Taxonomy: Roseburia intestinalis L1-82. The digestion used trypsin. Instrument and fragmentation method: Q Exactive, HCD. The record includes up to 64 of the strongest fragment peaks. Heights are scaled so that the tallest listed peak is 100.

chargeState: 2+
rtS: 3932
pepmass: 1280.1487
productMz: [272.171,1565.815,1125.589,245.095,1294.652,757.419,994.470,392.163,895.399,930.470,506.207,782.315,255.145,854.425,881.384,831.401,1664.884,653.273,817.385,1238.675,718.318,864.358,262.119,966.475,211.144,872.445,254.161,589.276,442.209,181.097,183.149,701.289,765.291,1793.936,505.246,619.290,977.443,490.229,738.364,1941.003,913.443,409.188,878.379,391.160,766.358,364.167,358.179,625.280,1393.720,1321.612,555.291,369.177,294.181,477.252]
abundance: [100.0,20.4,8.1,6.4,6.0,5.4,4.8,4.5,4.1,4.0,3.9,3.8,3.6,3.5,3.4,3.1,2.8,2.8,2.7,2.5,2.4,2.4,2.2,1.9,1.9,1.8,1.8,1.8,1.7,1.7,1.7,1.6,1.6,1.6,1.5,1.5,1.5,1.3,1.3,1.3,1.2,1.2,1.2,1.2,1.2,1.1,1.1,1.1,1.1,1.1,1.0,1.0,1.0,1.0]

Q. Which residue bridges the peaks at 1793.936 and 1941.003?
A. The distance between the peaks is 147.067, which fits the residue mass of phenylalanine (F), 147.068.

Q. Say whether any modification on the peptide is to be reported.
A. Yes. The peptide carries the following: oxidation on M3.

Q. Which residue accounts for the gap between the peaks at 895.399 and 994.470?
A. Subtraction gives 99.071, which matches the residue mass of valine (V) (99.068).

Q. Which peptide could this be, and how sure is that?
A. IPM[Oxidation]FNFEVPTELPGVDSGILDPR
Certainty: almost certain

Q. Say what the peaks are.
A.
m/z 183.149: a(2)
m/z 211.144: b(2)
m/z 245.095: internal PM[Oxidation]
m/z 254.161: y(2)-H2O
m/z 255.145: y(2)-NH3
m/z 262.119: internal FN
m/z 272.171: y(2)
m/z 294.181: b(3)-CH4SO
m/z 358.179: b(3)
m/z 369.177: internal PGVD
m/z 391.160: internal NFE
m/z 392.163: internal PM[Oxidation]F
m/z 409.188: internal FNF
m/z 477.252: a(4)
m/z 490.229: internal NFEV
m/z 505.246: b(4)
m/z 506.207: internal PM[Oxidation]FN
m/z 555.291: b(5)-CH4SO
m/z 619.290: b(5)
m/z 653.273: internal PM[Oxidation]FNF
m/z 738.364: a(6)
m/z 757.419: y(7)
m/z 766.358: b(6)
m/z 782.315: internal PM[Oxidation]FNFE
m/z 831.401: b(7)-CH4SO
m/z 872.445: y(8)
m/z 878.379: b(7)-NH3
m/z 895.399: b(7)
m/z 930.470: b(8)-CH4SO
m/z 966.475: a(8)
m/z 977.443: b(8)-NH3
m/z 994.470: b(8)
m/z 1125.589: y(11)
m/z 1238.675: y(12)
m/z 1321.612: b(11)
m/z 1565.815: y(15)
m/z 1664.884: y(16)
m/z 1793.936: y(17)
m/z 1941.003: y(18)

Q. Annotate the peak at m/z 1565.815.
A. mz=1565.815; ion=y(15); description=the last 15 residues (PTELPGVDSGILDPR), charge 1+